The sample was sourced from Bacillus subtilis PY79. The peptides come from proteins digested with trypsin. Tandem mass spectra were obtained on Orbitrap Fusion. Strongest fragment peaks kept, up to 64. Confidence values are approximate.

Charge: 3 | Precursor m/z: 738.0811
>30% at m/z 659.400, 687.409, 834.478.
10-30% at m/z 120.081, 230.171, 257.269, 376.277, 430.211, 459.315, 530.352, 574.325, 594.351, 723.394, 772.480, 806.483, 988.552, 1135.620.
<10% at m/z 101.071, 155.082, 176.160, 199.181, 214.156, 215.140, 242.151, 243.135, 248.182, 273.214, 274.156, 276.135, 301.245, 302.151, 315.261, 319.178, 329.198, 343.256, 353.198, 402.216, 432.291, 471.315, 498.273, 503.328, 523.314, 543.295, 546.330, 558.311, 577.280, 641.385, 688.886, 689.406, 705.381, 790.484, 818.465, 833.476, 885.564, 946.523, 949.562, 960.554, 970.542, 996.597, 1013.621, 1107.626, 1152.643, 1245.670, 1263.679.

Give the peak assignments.
101.071: imm Q
120.081: imm F
155.082: PG internal
214.156: QL-CO internal
215.140: LE-CO internal
230.171: intact tag
242.151: QL internal
243.135: LE internal
276.135: FQ internal
302.151: FPG internal
315.261: a1
343.256: b1
353.198: y4-H2O²⁺
376.277: y1
430.211: PGFQ internal
459.315: y2-CH4SO
471.315: b2
523.314: y2
530.352: y3-CH4SO
543.295: PGFQL internal
546.330: a3
574.325: b3
594.351: y3
659.400: y4-CH4SO
687.409: b4
705.381: y4-H2O
723.394: y4
772.480: y5-CH4SO
806.483: a5
818.465: y5-H2O
834.478: b5
885.564: y6-CH4SO
949.562: y6
960.554: a7
970.542: b7-H2O
988.552: b7
1013.621: y7-CH4SO
1107.626: a8
1135.620: b8
1245.670: b9-H2O
1263.679: b9

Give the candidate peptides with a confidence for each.
[TMT6plex]-IQCLFPGFQLLEAM[Oxidation]K[TMT6plex]
Posterior probability: 0.99

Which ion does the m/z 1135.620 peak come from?
What appears at m/z 1135.620 is b8, namely the first 8 residues (IQCLFPGF), charge 1+.

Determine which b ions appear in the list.
b1, b2, b3, b4, b5, b7, b8 and b9.